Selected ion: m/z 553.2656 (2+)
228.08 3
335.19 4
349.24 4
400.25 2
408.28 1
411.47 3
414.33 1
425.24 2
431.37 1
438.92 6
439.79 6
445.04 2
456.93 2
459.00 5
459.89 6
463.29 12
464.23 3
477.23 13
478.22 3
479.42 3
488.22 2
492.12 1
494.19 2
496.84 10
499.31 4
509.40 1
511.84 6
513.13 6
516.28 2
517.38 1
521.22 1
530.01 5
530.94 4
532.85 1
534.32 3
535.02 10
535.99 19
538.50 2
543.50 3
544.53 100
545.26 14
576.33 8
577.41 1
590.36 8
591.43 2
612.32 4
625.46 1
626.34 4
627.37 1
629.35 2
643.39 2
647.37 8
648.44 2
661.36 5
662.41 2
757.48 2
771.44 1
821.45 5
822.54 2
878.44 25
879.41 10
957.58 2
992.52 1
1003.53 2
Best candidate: INGC[Propionamide]AIQC[Carbamidomethyl]R, strong, 90%
Modified residues: propionamide on C4 and carbamidomethylation on C8
Chemical formula: C43H76N16O14S2
Mass error: -0.2 ppm
Share of listed intensity explained: 53%
Bonds covered: 7 of 8
Residues the ladder does not order: C8-R9
Peaks accounted for:
228.08 3 b2
335.19 4 y2
349.24 4 ?
400.25 2 ?
408.28 1 ?
411.47 3 ?
414.33 1 ?
425.24 2 ?
431.37 1 ?
438.92 6 ?
439.79 6 ?
445.04 2 ?
456.93 2 ?
459.00 5 ?
459.89 6 ?
463.29 12 y3
464.23 3 y3 13C
477.23 13 ?
478.22 3 ?
479.42 3 ?
488.22 2 ?
492.12 1 ?
494.19 2 ?
496.84 10 y8++
499.31 4 ?
509.40 1 ?
511.84 6 ?
513.13 6 ?
516.28 2 ?
517.38 1 ?
521.22 1 ?
530.01 5 ?
530.94 4 ?
532.85 1 ?
534.32 3 ?
535.02 10 ?
535.99 19 ?
538.50 2 ?
543.50 3 ?
544.53 100 precursor-H2O++
545.26 14 ?
576.33 8 y4
577.41 1 y4 13C
590.36 8 ?
591.43 2 ?
612.32 4 ?
625.46 1 ?
626.34 4 b6-NH3
627.37 1 b6-NH3 13C
629.35 2 y5-H2O
643.39 2 b6
647.37 8 y5
648.44 2 y5 13C
661.36 5 ?
662.41 2 ?
757.48 2 ?
771.44 1 b7
821.45 5 y6
822.54 2 y6 13C
878.44 25 y7
879.41 10 y7 13C
957.58 2 ?
992.52 1 ?
1003.53 2 ?

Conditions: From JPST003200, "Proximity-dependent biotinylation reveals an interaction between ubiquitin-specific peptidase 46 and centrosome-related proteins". The sample is from Mus musculus. Sample conditions: strain: Neuro2a; material: cells; treatment: biotin; extract: streptavidin pull-down, SDS-PAGE gel slice, in-gel trypsin digest; method: nanoLC C18, LTQ-Orbitrap Velos Pro, data-dependent CID. The proteins were cleaved with trypsin. Low-resolution MS/MS; allow 0.5 m/z on fragment masses.